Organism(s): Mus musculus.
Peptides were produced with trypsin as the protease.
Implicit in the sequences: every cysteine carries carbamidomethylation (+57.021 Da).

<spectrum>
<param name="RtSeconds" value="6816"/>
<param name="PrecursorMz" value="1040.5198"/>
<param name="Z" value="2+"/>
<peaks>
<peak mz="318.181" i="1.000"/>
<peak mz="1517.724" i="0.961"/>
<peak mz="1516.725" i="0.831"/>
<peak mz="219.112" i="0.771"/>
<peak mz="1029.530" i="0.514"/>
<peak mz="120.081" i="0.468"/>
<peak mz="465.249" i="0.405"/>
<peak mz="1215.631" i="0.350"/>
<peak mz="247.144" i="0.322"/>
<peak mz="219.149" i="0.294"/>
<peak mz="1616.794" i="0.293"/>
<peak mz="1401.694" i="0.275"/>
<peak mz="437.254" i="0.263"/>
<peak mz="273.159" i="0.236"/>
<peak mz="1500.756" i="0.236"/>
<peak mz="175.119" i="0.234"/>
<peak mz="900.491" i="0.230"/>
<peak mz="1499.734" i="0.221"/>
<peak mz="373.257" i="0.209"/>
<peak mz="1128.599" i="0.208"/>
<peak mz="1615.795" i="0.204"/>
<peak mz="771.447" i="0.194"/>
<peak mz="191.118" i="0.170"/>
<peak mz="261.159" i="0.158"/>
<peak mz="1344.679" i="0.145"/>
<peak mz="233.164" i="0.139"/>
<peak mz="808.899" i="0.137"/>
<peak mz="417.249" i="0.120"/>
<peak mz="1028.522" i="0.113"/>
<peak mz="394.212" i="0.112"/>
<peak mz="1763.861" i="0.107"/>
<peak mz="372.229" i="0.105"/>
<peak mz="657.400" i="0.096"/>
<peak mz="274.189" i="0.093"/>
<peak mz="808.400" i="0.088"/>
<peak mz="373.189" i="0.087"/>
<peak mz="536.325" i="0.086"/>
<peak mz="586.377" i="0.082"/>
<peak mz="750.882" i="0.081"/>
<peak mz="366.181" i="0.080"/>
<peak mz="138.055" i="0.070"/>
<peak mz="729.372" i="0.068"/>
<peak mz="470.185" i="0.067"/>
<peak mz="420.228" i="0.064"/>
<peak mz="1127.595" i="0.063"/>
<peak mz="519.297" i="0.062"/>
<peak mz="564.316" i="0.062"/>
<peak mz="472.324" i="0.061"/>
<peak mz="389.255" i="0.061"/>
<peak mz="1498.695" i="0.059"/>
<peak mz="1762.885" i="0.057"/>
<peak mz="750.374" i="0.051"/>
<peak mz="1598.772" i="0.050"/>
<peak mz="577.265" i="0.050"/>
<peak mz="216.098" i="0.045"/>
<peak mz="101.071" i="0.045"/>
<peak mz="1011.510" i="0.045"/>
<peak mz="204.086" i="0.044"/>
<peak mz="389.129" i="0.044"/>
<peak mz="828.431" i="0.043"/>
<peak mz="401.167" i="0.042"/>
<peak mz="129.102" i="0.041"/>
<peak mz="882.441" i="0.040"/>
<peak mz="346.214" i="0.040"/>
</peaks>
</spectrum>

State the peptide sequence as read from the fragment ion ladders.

The neutral mass is 2079.025 Da for the 2+ precursor at m/z 1040.5198.

The y ladder begins at 19.018 (water plus a proton) and is read from the C-terminus:
y1 175.119: +156.101 = R
y2 274.189: +99.070 = V
y3 373.257: +99.068 = V
y4 472.324: +99.067 = V
y6 657.400: +185.076 = a gap, perhaps A + N, or G + Q
y7 771.447: +114.047 = N
y8 900.491: +129.044 = E
y9 1029.530: +129.039 = E
y10 1128.599: +99.069 = V
y11 1215.631: +87.032 = S
y12 1344.679: +129.048 = E
y13 1401.694: +57.015 = G
y14 1516.725: +115.031 = a gap consistent with D
y15 1615.795: +99.070 = V
Delta mass, final y ion to intact peptide (MH+): 464.24 = unidentified residues

Beginning at a proton (1.007), read the b ions from the N-terminus:
b2 219.112: +218.105 = a gap, perhaps A + F
b3 318.181: +99.069 = V
b4 465.249: +147.068 = F
b5 564.316: +99.067 = V

These steps get as far as [218.105]VFV[115.031]GESVEEN[185.076]VVVR, leaving the gaps open.

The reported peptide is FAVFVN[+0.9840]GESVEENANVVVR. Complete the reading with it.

218.105 = FA (calculated 218.106)
115.031 = N[+0.9840] (calculated 115.027)
185.076 = AN (calculated 185.080)
The whole peptide comes to 2079.027 Da, against 2079.025 measured.

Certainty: 0.99
Annotated peaks:
120.081	imm. F
175.119	y1+
191.118	a2+
219.112	b2+
219.149	internal VF-CO
247.144	internal VF
274.189	y2+
318.181	b3+
346.214	internal VFV
373.257	y3+
389.129	internal N[+0.9840]GES
401.167	internal VN[+0.9840]GE
417.249	internal AVFV
437.254	a4+
465.249	b4+
472.324	y4+
536.325	a5+
564.316	b5+
657.400	y6+
771.447	y7+
808.400	y15++
808.899	y15++ 13C
900.491	y8+
1011.510	y9-H2O+
1029.530	y9+
1128.599	y10+
1215.631	y11+
1344.679	y12+
1401.694	y13+
1516.725	y14+
1517.724	y14+ 13C
1598.772	y15-NH3+
1615.795	y15+
1616.794	y15+ 13C